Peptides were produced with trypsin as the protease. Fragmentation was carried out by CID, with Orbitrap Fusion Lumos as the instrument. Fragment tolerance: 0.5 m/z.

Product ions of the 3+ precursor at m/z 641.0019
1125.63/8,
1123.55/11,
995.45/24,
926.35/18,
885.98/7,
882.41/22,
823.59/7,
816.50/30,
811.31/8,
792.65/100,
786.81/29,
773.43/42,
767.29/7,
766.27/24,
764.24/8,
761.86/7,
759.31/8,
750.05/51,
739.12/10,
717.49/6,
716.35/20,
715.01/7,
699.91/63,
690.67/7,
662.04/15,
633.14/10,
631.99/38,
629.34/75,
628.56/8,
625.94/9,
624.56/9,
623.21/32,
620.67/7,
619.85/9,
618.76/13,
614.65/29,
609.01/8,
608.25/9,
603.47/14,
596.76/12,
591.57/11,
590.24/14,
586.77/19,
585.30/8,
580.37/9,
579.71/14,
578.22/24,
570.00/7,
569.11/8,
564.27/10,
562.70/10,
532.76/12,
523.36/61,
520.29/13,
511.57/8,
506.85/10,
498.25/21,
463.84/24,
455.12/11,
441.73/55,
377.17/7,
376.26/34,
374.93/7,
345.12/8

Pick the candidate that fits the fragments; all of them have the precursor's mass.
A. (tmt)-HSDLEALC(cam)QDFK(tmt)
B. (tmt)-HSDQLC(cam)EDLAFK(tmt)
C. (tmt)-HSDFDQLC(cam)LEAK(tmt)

A. Matches among the b and y ions: 16 for A, 6 for B and 6 for C.

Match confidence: 99%
Annotated peaks:
376.26 → y1
377.17 → y1 isotope
441.73 → b6^2+
463.84 → y5^2+
498.25 → b7^2+
520.29 → y6^2+
523.36 → y2
578.22 → b8^2+
699.91 → b10^2+
764.24 → b11-18^2+
766.27 → y4
767.29 → y4 isotope
773.43 → b11^2+
811.31 → b5
882.41 → b6
926.35 → y5
995.45 → b7